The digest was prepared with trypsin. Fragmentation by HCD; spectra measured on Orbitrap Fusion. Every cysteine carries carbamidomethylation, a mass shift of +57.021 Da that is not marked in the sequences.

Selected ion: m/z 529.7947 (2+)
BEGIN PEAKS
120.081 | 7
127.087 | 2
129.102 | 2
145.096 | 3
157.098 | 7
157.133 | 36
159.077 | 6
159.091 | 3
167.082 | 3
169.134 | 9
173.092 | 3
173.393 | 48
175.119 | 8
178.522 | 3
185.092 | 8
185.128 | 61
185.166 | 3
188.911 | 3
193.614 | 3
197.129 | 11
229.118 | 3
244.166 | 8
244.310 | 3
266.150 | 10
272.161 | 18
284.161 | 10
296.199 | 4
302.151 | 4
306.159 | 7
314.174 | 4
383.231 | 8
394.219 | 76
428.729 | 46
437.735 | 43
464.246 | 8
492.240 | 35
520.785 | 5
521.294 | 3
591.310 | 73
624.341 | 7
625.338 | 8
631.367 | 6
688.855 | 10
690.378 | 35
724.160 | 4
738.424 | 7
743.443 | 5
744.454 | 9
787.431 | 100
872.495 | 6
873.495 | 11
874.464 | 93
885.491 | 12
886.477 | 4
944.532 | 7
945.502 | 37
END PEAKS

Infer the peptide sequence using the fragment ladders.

The precursor's neutral mass is 1057.575 Da, given m/z 529.7947 and charge 2+.

From the C-terminus, the y series, with water plus one proton (19.018) as its origin:
y1 175.119: +156.101 = R
y2 306.159: +131.040 = M
y3 492.240: +186.081 = W
y4 591.310: +99.070 = V
y5 690.378: +99.068 = V
y6 787.431: +97.053 = P
y7 874.464: +87.033 = S
y8 945.502: +71.038 = A
From the last y ion to the intact peptide (MH+): 113.08 = L/I

b series, read from the N-terminus, beginning at a proton (1.007):
b2 185.128: +184.121 = a gap that may be A + L/I (this step gives no order)
b3 272.161: +87.033 = S

The matching sequence is LASPVVWMR, which has a calculated mass of 1057.574 Da. The mass differences alone cannot distinguish L from I.

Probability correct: 0.99
Peak labels: 157.10: internal-SP-CO, 157.13: a2, 159.08: internal-AS, 159.09: immonium W, 167.08: internal-SP-H2O, 169.13: internal-PV-CO, 175.12: y1, 185.09: internal-SP, 185.13: b2, 197.13: internal-PV, 244.17: a3, 266.15: internal-SPV-H2O, 272.16: b3, 284.16: internal-SPV, 296.20: internal-PVV, 306.16: y2, 383.23: internal-SPVV, 394.22: y6^2+, 428.73: y7-H2O^2+, 437.74: y7^2+, 464.25: y8-H2O^2+, 492.24: y3, 591.31: y4, 690.38: y5, 787.43: y6, 874.46: y7, 945.50: y8